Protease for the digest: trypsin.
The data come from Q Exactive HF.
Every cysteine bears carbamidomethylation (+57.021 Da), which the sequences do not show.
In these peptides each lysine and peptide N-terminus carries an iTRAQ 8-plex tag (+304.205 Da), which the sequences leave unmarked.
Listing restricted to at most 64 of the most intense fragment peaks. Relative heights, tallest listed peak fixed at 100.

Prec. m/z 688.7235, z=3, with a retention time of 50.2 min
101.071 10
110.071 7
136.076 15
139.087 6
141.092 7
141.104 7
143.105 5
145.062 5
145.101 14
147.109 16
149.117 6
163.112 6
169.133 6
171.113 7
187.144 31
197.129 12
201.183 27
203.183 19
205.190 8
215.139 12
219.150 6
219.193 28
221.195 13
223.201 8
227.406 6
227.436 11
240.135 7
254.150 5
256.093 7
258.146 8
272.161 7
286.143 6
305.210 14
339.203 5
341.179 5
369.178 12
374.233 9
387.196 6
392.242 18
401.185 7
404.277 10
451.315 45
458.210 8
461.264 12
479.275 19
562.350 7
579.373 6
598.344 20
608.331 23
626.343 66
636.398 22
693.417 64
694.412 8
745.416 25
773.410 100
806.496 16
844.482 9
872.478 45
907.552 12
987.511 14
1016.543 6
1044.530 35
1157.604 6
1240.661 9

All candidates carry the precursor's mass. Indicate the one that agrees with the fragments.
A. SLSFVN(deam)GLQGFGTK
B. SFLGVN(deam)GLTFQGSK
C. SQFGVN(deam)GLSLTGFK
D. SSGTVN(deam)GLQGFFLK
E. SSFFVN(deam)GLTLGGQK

The answer is E, SSFFVN(deam)GLTLGGQK. For the b and y ions, the match counts are 2 for A, 2 for B, 2 for C, 3 for D and 14 for E.

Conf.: 99%
What each peak is: imm(Q) = 101.071, GL internal = 171.113, LT-CO internal = 187.144, LT-H2O internal = 197.129, LT internal = 215.139, GLT-H2O internal = 254.150, GLT internal = 272.161, intact tag = 305.210, b(1) = 392.242, y(1) = 451.315, b(2)-H2O = 461.264, b(2) = 479.275, y(2)-NH3 = 562.350, y(2) = 579.373, a(3) = 598.344, b(3)-H2O = 608.331, b(3) = 626.343, y(3) = 636.398, y(4) = 693.417, a(4) = 745.416, b(4) = 773.410, y(5) = 806.496, a(5) = 844.482, b(5) = 872.478, y(6) = 907.552, b(6) = 987.511, b(7) = 1044.530, b(8) = 1157.604, b(9)-H2O = 1240.661